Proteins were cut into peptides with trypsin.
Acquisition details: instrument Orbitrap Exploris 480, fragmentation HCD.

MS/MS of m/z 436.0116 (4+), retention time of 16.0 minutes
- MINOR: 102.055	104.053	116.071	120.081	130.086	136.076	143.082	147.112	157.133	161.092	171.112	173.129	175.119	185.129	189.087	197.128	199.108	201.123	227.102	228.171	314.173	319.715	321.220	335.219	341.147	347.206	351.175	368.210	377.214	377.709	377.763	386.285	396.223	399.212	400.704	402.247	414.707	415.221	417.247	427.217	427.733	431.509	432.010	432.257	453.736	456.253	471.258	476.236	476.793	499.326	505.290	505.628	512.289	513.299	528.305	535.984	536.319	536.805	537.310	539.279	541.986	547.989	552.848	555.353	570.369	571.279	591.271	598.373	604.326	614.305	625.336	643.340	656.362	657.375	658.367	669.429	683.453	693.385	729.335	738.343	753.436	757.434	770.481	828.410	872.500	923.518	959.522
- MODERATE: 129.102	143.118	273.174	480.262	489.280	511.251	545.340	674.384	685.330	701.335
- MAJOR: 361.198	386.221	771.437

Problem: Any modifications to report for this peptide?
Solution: No, none to report.

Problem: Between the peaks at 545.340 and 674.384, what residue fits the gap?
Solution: Observed 129.044, residue mass 129.043, matched to glutamate (E).

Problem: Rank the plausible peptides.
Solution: {"VKKLEALSTPELREK": "99%"}

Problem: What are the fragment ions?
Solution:
ion	m/z
immonium E	102.055
y1-H2O	129.102
y1-NH3	130.086
y1	147.112
b2	228.171
y4++	273.174
internal LEA	314.173
b6++	335.219
y6-H2O++	377.214
y6-NH3++	377.709
y6++	386.221
p-H2O++++	431.509
y3	432.257
y8-H2O++	471.258
b9-H2O++	476.793
y8++	480.262
internal KKLE	499.326
y13+++	505.290
y13+++ iso1	505.628
y9++	536.805
y9++ iso1	537.310
y4	545.340
y14+++	547.989
b6	669.429
y5	674.384
y12++	693.385
y13++	757.434
y6	771.437
y8	959.522

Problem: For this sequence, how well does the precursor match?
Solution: m/z (calc) = 436.0109; error = +1.6 ppm.

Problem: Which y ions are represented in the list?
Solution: y1, y3, y4, y5, y6, y8, y9, y12, y13 and y14.